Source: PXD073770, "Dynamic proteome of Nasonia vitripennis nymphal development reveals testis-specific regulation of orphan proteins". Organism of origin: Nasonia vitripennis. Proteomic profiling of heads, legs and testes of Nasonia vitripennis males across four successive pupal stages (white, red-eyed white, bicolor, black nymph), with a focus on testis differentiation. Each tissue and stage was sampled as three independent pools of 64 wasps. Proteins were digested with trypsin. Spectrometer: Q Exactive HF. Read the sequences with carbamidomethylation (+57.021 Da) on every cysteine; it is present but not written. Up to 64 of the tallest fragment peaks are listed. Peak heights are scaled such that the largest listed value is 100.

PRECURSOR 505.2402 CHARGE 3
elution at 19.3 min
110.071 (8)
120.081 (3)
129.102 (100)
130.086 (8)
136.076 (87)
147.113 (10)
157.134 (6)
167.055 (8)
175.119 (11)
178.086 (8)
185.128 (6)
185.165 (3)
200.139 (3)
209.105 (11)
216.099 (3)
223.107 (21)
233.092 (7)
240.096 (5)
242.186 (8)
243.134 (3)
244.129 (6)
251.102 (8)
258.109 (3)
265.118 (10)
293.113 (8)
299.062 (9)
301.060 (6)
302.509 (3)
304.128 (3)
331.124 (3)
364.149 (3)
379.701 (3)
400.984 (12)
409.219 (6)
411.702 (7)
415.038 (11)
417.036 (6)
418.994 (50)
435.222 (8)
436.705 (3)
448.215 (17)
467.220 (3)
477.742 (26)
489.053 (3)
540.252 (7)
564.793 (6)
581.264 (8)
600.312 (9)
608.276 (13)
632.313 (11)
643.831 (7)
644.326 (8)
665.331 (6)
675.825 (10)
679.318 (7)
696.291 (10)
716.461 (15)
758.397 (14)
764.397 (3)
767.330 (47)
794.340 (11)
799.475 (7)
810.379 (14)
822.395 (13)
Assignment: YSALEQPM[Oxidation]QM[Oxidation]RK - fairly high
Mods: oxidation on M8 and oxidation on M10 | Calculated mass: 1512.7065 Da | Precursor error: -5.1 ppm | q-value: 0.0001 | Neutral mass: 1512.699 Da
Peak identities:
110.071 (8) (unknown)
120.081 (3) (unknown)
129.102 (100) (y1-H2O+)
130.086 (8) (y1-NH3+)
136.076 (87) (Y immonium)
147.113 (10) (y1+)
157.134 (6) (unknown)
167.055 (8) (unknown)
175.119 (11) (unknown)
178.086 (8) (unknown)
185.128 (6) (unknown)
185.165 (3) (unknown)
200.139 (3) (unknown)
209.105 (11) (unknown)
216.099 (3) (unknown)
223.107 (21) (a2+)
233.092 (7) (b2-H2O+)
240.096 (5) (unknown)
242.186 (8) (unknown)
243.134 (3) (unknown)
244.129 (6) (unknown)
251.102 (8) (b2+)
258.109 (3) (unknown)
265.118 (10) (unknown)
293.113 (8) (unknown)
299.062 (9) (unknown)
301.060 (6) (unknown)
302.509 (3) (unknown)
304.128 (3) (b3-H2O+)
331.124 (3) (unknown)
364.149 (3) (unknown)
379.701 (3) (y6-CH4SO++)
400.984 (12) (unknown)
409.219 (6) (unknown)
411.702 (7) (y6++)
415.038 (11) (unknown)
417.036 (6) (unknown)
418.994 (50) (unknown)
435.222 (8) (b4+)
436.705 (3) (unknown)
448.215 (17) (unknown)
467.220 (3) (y7-NH3++)
477.742 (26) (unknown)
489.053 (3) (unknown)
540.252 (7) (y8++)
564.793 (6) (unknown)
581.264 (8) (unknown)
600.312 (9) (y10-CH4SO++)
608.276 (13) (unknown)
632.313 (11) (y10++)
643.831 (7) (y11-CH4SO++)
644.326 (8) (unknown)
665.331 (6) (unknown)
675.825 (10) (y11++)
679.318 (7) (unknown)
696.291 (10) (unknown)
716.461 (15) (unknown)
758.397 (14) (y6-CH4SO+)
764.397 (3) (unknown)
767.330 (47) (unknown)
794.340 (11) (unknown)
799.475 (7) (unknown)
810.379 (14) (unknown)
822.395 (13) (y6+)